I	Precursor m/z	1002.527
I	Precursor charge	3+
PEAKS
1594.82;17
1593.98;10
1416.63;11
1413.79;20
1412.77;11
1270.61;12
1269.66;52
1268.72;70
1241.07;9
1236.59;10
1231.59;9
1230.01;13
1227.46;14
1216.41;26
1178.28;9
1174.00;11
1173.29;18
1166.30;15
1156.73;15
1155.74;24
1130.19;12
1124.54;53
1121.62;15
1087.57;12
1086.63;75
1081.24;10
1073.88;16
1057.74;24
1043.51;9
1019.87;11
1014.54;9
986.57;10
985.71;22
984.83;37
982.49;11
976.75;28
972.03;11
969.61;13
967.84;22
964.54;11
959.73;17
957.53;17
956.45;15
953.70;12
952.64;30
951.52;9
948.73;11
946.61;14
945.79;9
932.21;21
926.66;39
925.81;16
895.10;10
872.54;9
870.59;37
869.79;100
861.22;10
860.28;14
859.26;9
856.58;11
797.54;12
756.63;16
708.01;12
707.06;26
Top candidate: ALVEIQTTLGELPEVPVEDINNDDILR
ID confidence: very likely, 90%
Other candidates: nothing close
Modified residues: none | Calculated mass: 3004.5605 Da | Backbone bonds with an ion: 8 of 26 | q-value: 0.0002 | Source protein: Dysferlin (CGI_10024760, K1REY2) | Location: 383-409 | Species: Magallana gigas | Measured neutral mass: 3004.559 Da | Residues whose order the peaks leave open: A1-T8, G10-E11, P13-E14, P16-V17, E18-I20, N21-R27
Peak assignments: y15++ 869.79, b12 1268.72, b12 isotope 1269.66, b9-NH3 952.64, y10 1216.41, y12++ 707.06, b11 1155.74, y13++ 756.63, b11 isotope 1156.73, b9 969.61, b9-NH3 isotope 953.70, b15++ 797.54, b8 856.58, y12 1412.77, b15 1593.98, y7 859.26

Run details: The sample material stems from Magallana gigas. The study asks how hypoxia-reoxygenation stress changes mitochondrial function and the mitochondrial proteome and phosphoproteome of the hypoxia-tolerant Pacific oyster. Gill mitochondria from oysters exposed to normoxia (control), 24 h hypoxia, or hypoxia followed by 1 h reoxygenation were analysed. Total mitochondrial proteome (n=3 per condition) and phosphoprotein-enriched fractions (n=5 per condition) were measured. Conditions of this sample: material: gill mitochondria; extract: phosphoprotein-enriched mitochondrial proteins. The digesting enzyme was trypsin. The fragment scans are low resolution (about ±0.5 m/z).